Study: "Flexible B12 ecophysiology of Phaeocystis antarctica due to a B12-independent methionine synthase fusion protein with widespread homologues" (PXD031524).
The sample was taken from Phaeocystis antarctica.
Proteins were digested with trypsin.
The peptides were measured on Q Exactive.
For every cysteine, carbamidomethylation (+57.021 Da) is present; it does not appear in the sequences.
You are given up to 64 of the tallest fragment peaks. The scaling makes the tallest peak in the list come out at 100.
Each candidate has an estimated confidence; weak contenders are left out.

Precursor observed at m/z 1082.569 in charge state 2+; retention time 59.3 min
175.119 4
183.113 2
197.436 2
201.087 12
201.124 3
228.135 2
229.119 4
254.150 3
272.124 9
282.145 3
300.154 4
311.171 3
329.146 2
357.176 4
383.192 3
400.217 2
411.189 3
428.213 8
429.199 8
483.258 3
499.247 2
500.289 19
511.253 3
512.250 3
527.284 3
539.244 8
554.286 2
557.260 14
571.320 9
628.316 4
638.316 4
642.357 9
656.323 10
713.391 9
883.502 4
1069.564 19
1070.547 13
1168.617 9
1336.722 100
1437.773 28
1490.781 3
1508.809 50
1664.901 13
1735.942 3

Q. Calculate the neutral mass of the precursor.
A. Taking the proton mass 1.00728 off the m/z and then multiplying by 2 gives 2163.123 Da.

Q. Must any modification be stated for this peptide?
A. No, none.

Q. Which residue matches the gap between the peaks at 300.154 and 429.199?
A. Observed 129.045, residue mass 129.043, matched to glutamate (E).

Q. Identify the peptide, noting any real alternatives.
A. EVAEAGVATPAVGEAVAAAPVER (near certain)

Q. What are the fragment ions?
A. 175.12 [y1]; 201.09 [internal-AE]; 201.12 [a2]; 228.14 [internal-AGV]; 229.12 [b2]; 272.12 [internal-AEA]; 282.15 [b3-18]; 300.15 [b3]; 311.17 [internal-AAAP]; 329.15 [internal-AEAG]; 357.18 [internal-EAGV]; 411.19 [b4-18]; 429.20 [b4]; 483.26 [y4-17]; 500.29 [y4]; 539.24 [b6-18]; 557.26 [b6]; 571.32 [y5]; 638.32 [b7-18]; 642.36 [y6]; 656.32 [b7]; 713.39 [y7]; 883.50 [y9]; 1069.56 [y11]; 1336.72 [y14]; 1437.77 [y15]; 1490.78 [y16-18]; 1508.81 [y16]; 1664.90 [y18]; 1735.94 [y19]

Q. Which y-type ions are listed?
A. y1, y4, y5, y6, y7, y9, y11, y14, y15, y16, y18 and y19.